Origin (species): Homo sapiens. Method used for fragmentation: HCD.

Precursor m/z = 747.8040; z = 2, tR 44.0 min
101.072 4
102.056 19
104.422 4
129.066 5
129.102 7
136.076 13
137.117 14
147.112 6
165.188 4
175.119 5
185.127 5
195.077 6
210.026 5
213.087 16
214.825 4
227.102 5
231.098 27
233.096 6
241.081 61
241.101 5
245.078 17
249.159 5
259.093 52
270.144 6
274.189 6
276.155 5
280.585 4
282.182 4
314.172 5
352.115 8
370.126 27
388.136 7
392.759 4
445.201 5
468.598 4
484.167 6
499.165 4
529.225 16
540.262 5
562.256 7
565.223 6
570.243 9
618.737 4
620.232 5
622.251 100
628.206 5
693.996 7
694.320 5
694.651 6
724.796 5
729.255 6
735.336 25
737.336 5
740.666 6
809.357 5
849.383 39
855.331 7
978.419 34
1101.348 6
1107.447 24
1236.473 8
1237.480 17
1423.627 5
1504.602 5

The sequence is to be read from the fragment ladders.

The precursor has m/z 747.8040 and charge 2+, which gives a neutral mass of 1493.593 Da.

Reading the y ions from the C-terminus, with water plus a proton (19.018) as the start:
y1 147.112: +128.094 = K
y2 276.155: +129.043 = E
y4 565.223: +289.068 = a mass that would fit C(+57.02) + E
y5 622.251: +57.028 = G
y6 735.336: +113.085 = L/I
y7 849.383: +114.047 = N
y8 978.419: +129.036 = E
Remaining mass between the last y ion and MH+: 516.18 = an unresolved gap

b ions read from the N-terminal end; the starting point is a proton (1.007):
b2 259.093: +258.086 = maybe E + E
b3 388.136: +129.043 = E

b 388.136 plus y 978.419 differs from the neutral mass plus two protons by 129.05 = E

These singly charged ions give only part of the sequence: [258.086 Da]EEENLG[289.068 Da]EK. Any L could be I.

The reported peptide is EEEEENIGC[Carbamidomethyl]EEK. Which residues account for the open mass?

Gap 258.086 -> EE (258.085)
Gap 289.068 -> C[Carbamidomethyl]E (289.073)
The whole peptide comes to 1493.583 Da, against 1493.593 measured.

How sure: 0.99
Peak identities:
y(1)	147.11
y(2)	276.16
y(4)	565.22
y(5)	622.25
y(6)	735.34
y(7)	849.38
y(8)	978.42
b(2)	259.09
b(3)	388.14
y(1)-H2O	129.10
b(2)-H2O	241.08
b(3)-H2O	370.13
b(4)-H2O	499.17
b(5)-H2O	628.21
b(7)-H2O	855.33
a(1)	102.06
a(2)	231.10